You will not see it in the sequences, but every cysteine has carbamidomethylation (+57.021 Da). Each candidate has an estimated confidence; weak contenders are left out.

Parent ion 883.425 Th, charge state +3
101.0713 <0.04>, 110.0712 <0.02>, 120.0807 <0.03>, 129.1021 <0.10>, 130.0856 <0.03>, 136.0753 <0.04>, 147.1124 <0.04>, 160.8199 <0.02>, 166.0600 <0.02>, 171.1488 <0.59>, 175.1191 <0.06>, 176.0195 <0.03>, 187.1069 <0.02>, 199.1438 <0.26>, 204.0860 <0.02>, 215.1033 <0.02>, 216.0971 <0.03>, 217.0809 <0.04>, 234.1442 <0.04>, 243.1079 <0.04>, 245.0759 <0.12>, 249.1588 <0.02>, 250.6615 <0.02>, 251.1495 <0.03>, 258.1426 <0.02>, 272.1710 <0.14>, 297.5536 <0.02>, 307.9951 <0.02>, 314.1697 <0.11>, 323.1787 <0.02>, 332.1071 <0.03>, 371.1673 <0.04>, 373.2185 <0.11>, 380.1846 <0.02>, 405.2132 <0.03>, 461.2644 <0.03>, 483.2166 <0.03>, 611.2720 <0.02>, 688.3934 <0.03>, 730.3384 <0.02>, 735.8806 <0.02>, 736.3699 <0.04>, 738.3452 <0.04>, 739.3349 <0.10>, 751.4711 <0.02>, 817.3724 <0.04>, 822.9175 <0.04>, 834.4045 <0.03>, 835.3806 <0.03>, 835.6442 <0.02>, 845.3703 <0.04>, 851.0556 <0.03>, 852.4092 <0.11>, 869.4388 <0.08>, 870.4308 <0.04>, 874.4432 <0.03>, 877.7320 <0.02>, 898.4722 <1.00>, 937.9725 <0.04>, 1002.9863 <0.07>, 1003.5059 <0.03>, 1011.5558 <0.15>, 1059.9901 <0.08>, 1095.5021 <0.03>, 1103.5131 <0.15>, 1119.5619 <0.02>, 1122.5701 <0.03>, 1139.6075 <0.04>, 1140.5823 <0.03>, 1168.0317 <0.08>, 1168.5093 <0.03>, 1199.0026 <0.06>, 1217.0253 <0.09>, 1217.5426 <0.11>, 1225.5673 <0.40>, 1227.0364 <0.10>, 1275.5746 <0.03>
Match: VVDESDETENQEEKAKENLNLSK
Posterior probability: 90%
Modified residues: none
Formula: C108H178N30O47
Theoretical neutral mass: 2647.2461 Da
Share of listed intensity explained: 40%
From protein: WD repeat and HMG-box DNA-binding protein 1 (WDHD1, O75717)
Residues: 1086-1108
Precursor neutral mass: 2647.253 Da
Peak labels:
101.0713: immonium Q
129.1021: y1-H2O
130.0856: y1-NH3
147.1124: y1
171.1488: a2
199.1438: b2
234.1442: y2
314.1697: b3
332.1071: internal-DES
461.2644: y4
688.3934: y6
817.3724: y21^3
822.9175: y14^2
877.7320: precursor-NH3^3
937.9725: y16^2
1059.9901: y18^2
1103.5131: y19^2
1168.0317: y20^2
1217.0253: y21-NH3^2
1225.5673: y21^2

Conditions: Taxonomy: Homo sapiens. Sample conditions: strain: primary erythroid progenitor (CFU-E) cells; material: whole cell lysate; clinical group: healthy donor; treatment: unstimulated, growth factor deprived; method: label-free LC-MS/MS, Q Exactive. Enzyme used for proteolysis: trypsin. Fragmentation technique: HCD.